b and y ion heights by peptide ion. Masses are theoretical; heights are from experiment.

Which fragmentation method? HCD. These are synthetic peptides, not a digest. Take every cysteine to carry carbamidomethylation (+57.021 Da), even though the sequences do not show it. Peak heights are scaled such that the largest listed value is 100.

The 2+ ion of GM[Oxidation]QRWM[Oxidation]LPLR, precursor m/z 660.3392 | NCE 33
Mz: 175.119; intensity: 100.0; label: y1
Mz: 205.064; intensity: 5.6; label: b2
Mz: 288.203; intensity: 5.0; label: y2
Mz: 385.256; intensity: 41.6; label: y3
Mz: 468.215; intensity: 4.3; label: b7²⁺
Mz: 489.224; intensity: 6.8; label: b4
Mz: 498.340; intensity: 14.1; label: y4
Mz: 558.311; intensity: 10.8; label: y8²⁺
Mz: 645.375; intensity: 9.0; label: y5
Mz: 822.339; intensity: 4.7; label: b6
Mz: 831.455; intensity: 20.4; label: y6
Mz: 935.423; intensity: 10.5; label: b7
Mz: 1145.559; intensity: 12.5; label: b9

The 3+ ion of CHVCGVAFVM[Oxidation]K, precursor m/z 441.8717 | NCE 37
Mz: 147.113; intensity: 33.0; label: y1
Mz: 270.646; intensity: 1.9; label: y4²⁺
Mz: 279.102; intensity: 2.3; label: b4²⁺
Mz: 294.148; intensity: 68.8; label: y2
Mz: 298.097; intensity: 100.0; label: b2
Mz: 307.612; intensity: 1.9; label: b5²⁺
Mz: 393.217; intensity: 43.8; label: y3
Mz: 397.165; intensity: 57.9; label: b3
Mz: 540.285; intensity: 21.6; label: y4
Mz: 557.196; intensity: 12.8; label: b4
Mz: 611.322; intensity: 24.0; label: y5
Mz: 614.217; intensity: 54.8; label: b5
Mz: 713.286; intensity: 13.7; label: b6
Mz: 784.323; intensity: 2.2; label: b7

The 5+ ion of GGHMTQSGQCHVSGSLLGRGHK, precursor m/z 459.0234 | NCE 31
Mz: 147.113; intensity: 89.7; label: y1
Mz: 242.602; intensity: 12.9; label: b5²⁺
Mz: 252.109; intensity: 89.6; label: b3
Mz: 383.150; intensity: 35.2; label: b4
Mz: 462.772; intensity: 21.7; label: y9²⁺
Mz: 469.914; intensity: 57.1; label: y13³⁺
Mz: 484.197; intensity: 29.2; label: b5
Mz: 506.288; intensity: 71.5; label: y10²⁺
Mz: 531.607; intensity: 62.8; label: y15³⁺
Mz: 554.316; intensity: 64.6; label: y5
Mz: 555.823; intensity: 37.4; label: y11²⁺
Mz: 560.618; intensity: 100.0; label: y16³⁺
Mz: 624.352; intensity: 51.9; label: y12²⁺
Mz: 667.400; intensity: 44.1; label: y6
Mz: 704.367; intensity: 34.1; label: y13²⁺

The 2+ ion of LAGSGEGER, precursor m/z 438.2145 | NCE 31
Mz: 175.119; intensity: 16.6; label: y1
Mz: 185.128; intensity: 27.1; label: b2
Mz: 329.182; intensity: 3.2; label: b4
Mz: 361.183; intensity: 15.6; label: y3
Mz: 547.247; intensity: 16.5; label: y5
Mz: 634.279; intensity: 13.4; label: y6
Mz: 691.301; intensity: 100.0; label: y7
Mz: 762.338; intensity: 67.3; label: y8